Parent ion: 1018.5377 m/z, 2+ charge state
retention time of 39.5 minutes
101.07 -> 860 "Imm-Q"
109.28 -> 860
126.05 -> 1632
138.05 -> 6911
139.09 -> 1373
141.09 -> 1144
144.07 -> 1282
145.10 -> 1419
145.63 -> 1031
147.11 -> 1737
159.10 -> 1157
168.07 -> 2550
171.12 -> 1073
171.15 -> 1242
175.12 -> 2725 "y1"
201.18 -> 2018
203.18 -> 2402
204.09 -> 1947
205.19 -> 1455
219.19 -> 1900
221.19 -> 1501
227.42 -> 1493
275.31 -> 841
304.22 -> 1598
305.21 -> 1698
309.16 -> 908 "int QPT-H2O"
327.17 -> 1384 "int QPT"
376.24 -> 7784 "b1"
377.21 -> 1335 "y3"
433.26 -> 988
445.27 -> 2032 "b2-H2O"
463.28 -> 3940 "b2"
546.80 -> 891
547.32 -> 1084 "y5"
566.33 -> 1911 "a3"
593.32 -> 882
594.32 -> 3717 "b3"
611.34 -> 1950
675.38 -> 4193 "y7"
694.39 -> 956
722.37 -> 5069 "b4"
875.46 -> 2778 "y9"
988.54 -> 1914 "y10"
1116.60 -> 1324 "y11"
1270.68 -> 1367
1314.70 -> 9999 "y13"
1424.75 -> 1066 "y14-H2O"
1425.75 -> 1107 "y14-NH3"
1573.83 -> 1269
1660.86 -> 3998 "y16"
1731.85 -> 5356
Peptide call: (itraq8)-ASMQPTQIAEGAGITTR (near certain)
Modifications: an iTRAQ 8-plex tag on the N-terminus | Chemical formula: C78[13C]7H146N25[15N]O29S | Theoretical neutral mass: 2035.0675 Da | Error: -3.3 ppm | Explained intensity: 52% | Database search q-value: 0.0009 | Observed mass: 2035.061 Da | Order not shown by the fragments: P5-T6, A9-E10, G11-A12, G13-I14

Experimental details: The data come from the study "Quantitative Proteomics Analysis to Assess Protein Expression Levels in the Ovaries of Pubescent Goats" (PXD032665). Sample organism: Capra hircus. The proteins had been digested by trypsin. Acquired on Q Exactive HF.